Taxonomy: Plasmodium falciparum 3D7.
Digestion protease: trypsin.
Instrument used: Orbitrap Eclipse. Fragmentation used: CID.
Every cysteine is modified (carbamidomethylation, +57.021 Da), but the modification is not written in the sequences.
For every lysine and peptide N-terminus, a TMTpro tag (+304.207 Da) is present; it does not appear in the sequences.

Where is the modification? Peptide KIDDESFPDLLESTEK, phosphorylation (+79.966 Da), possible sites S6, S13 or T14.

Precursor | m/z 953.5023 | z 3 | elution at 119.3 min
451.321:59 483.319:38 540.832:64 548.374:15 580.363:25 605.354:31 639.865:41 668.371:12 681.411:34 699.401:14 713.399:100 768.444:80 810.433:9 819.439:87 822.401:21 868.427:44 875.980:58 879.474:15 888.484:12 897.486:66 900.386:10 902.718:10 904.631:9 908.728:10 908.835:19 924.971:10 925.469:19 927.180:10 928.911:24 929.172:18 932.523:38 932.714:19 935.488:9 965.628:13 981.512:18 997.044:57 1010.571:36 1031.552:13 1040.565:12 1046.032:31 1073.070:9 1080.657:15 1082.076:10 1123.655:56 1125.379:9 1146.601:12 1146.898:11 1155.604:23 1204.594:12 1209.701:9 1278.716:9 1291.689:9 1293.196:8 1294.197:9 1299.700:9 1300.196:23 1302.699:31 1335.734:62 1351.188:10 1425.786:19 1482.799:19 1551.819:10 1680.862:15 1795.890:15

Evidence: y4 at 768.444, y5 at 897.486 and y9 at 1335.734. Fits S6. Does not fit S13. y4 at 768.444, y5 at 897.486 and y9 at 1335.734 can be explained by S6 but not by T14. The modification is placed on S6, which gives KIDDES[+79.9663]FPDLLESTEK.

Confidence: high
Fragment matches:
mz,ion
451.32,y1
483.32,b3(2+)
540.83,b4(2+)
580.36,y2
605.35,b5(2+)
639.87,b6-H3PO4(2+)
668.37,y9(2+)
681.41,y3
713.40,b7-H3PO4(2+)
768.44,y4
819.44,b9-H3PO4(2+)
868.43,b9(2+)
875.98,b10-H3PO4(2+)
879.47,y5-H2O
897.49,y5
924.97,b10(2+)
925.47,b10(2+) isotope
932.52,b11-H3PO4(2+)
965.63,b3
981.51,b11(2+)
997.04,b12-H3PO4(2+)
1010.57,y6
1040.57,b13-H3PO4(2+)
1046.03,b12(2+)
1080.66,b4
1123.66,y7
1155.60,b15-H3PO4(2+)
1204.59,b15(2+)
1209.70,b5
1278.72,b6-H3PO4
1335.73,y9
1425.79,b7-H3PO4
1482.80,y10
1551.82,y11-H3PO4
1680.86,y12-H3PO4
1795.89,y13-H3PO4